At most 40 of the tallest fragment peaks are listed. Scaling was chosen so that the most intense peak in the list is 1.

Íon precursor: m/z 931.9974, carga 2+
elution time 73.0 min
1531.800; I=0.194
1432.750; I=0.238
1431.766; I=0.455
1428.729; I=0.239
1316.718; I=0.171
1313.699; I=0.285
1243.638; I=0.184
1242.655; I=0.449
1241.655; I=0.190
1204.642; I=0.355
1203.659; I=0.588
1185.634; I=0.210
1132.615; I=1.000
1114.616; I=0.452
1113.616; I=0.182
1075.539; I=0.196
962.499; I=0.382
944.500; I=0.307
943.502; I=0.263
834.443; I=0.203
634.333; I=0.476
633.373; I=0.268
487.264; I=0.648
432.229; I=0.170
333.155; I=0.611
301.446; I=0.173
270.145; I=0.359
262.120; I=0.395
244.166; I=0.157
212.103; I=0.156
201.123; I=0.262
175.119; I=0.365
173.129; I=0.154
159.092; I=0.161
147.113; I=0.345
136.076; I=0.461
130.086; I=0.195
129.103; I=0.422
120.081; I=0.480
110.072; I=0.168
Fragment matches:
imm. F: 120.081
internal-TV-CO: 173.129
y1: 175.119
internal-TV: 201.123
b2: 262.120
b3: 333.155
b4: 432.229
y4: 487.264
y5: 634.333
y7: 834.443
y8-H2O: 944.500
y8: 962.499
y10-H2O: 1114.616
y10: 1132.615
y11-H2O: 1185.634
y11: 1203.659
y12: 1316.718
y13: 1431.766
Possible identities:
1. NFAVDLAGLQTVFPSQR, probability 90%
Monoisotopic mass: 1861.9686 Da
Error: +6.2 ppm
Backbone bonds with an ion: 11 of 16
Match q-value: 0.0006
Measured neutral mass: 1861.980 Da

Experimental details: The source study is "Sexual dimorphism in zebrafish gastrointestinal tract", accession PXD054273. Species sampled: Danio rerio. Recorded for this sample: material: gastrointestinal tract. Peptides were generated by digestion with trypsin. Instrument and fragmentation method: Q Exactive HF, HCD.